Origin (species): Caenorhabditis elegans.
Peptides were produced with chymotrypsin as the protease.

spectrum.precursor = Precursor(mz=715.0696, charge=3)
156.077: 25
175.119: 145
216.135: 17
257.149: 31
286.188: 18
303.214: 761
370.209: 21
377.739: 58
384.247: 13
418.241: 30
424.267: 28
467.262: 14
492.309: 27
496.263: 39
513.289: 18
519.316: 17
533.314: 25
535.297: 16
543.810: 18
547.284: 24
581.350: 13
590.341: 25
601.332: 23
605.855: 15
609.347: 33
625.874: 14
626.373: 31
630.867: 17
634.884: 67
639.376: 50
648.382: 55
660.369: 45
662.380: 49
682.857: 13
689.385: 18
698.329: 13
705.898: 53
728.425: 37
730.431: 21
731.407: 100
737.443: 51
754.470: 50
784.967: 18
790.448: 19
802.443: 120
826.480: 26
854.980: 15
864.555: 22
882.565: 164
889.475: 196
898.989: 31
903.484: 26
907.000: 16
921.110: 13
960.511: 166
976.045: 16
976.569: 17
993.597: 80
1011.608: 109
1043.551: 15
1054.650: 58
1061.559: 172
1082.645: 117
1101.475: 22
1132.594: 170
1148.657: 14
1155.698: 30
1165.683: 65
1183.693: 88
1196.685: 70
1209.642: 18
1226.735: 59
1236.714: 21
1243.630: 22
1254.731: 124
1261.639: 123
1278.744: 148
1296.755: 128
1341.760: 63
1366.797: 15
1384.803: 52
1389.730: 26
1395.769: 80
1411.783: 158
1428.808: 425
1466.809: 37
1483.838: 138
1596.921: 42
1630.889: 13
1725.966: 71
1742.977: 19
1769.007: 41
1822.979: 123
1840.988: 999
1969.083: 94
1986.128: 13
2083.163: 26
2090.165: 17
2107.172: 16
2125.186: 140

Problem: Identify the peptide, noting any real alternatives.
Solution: RRAEIKKEATASAAIEDKR
Confidence: very strong
Close rivals: none

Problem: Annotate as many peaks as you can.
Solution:
y1	175.119
b4++	257.149
y2-NH3	286.188
y2	303.214
b6++	377.739
b3	384.247
y3	418.241
b4-NH3	496.263
b4	513.289
b9-NH3++	533.314
y4	547.284
b5-NH3	609.347
b5	626.373
y5	660.369
b12-H2O++	662.380
y6	731.407
b6-NH3	737.443
b6	754.470
b15-NH3++	790.448
y7	802.443
b7-H2O	864.555
b7	882.565
y8	889.475
y17-H2O++	907.000
y9	960.511
b18-H2O++	976.045
b8-H2O	993.597
b8	1011.608
y10-H2O	1043.551
a9	1054.650
y10	1061.559
b9	1082.645
y11	1132.594
a10	1155.698
b10-H2O	1165.683
b10	1183.693
a11	1226.735
b11-H2O	1236.714
y12-H2O	1243.630
b11	1254.731
y12	1261.639
b12	1341.760
y13	1389.730
b13-NH3	1395.769
b14-NH3	1466.809
b14	1483.838
b15	1596.921
b16	1725.966
b17-H2O	1822.979
b17	1840.988
b18	1969.083

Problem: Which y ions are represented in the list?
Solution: y1, y2, y3, y4, y5, y6, y7, y8, y9, y10, y11, y12 and y13.

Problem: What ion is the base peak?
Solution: The ion b17 gives the peak at m/z 1840.988; it corresponds to the first 17 residues (RRAEIKKEATASAAIED), charge 1+.

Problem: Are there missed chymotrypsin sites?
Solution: No.